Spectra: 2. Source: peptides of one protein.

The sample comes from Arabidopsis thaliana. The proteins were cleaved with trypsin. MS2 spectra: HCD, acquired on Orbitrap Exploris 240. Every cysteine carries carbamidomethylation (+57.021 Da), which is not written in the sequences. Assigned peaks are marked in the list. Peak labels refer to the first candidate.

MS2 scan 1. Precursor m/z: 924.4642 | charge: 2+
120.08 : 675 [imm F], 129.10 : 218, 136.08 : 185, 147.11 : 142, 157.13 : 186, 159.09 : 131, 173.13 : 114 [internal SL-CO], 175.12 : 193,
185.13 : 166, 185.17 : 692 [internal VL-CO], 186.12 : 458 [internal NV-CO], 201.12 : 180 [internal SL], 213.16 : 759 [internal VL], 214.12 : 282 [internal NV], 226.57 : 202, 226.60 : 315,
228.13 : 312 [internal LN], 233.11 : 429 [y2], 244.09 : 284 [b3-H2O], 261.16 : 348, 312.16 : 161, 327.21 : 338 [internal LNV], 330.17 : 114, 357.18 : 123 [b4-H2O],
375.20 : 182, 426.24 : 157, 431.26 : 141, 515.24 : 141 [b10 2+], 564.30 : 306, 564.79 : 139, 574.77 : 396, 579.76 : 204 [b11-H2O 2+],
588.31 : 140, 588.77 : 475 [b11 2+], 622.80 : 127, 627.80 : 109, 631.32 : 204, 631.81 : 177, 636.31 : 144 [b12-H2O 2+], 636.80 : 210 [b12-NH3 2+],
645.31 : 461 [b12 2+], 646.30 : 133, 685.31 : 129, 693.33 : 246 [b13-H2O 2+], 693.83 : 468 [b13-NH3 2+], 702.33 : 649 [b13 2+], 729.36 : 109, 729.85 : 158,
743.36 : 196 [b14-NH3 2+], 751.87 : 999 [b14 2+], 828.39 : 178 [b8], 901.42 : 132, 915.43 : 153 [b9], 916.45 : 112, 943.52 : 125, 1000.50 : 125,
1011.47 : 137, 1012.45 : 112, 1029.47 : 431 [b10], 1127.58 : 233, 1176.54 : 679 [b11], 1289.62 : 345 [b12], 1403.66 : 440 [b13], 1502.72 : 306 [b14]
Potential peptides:
1. SSSLQSHTSNFLNVLVD (confidence 0.99)

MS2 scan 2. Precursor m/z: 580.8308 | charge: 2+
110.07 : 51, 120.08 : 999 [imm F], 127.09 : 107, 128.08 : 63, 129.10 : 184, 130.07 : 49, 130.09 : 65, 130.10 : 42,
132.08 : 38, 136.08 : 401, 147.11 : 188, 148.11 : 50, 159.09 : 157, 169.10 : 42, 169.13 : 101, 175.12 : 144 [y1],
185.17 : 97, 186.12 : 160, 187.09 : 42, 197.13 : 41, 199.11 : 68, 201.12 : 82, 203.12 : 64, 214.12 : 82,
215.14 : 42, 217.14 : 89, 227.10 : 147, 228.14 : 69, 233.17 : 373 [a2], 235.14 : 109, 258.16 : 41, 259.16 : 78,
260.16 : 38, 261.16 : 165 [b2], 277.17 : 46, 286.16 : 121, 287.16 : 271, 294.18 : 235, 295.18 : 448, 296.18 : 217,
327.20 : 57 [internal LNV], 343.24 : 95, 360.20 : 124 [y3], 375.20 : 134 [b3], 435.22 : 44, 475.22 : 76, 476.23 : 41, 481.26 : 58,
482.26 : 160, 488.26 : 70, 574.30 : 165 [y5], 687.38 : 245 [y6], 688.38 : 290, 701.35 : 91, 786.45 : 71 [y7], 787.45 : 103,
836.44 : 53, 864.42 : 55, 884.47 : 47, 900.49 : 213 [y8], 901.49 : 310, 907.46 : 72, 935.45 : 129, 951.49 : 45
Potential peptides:
1. FLNVLVDANR (confidence 0.99)

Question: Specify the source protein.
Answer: ATP synthase subunit delta, chloroplastic (ATPD, Q9SSS9).

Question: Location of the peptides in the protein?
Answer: SSSLQSHTSNFLNVLVD (112-128), FLNVLVDANR (122-131).

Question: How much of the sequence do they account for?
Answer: covered=20; length=234 residues; coverage=9%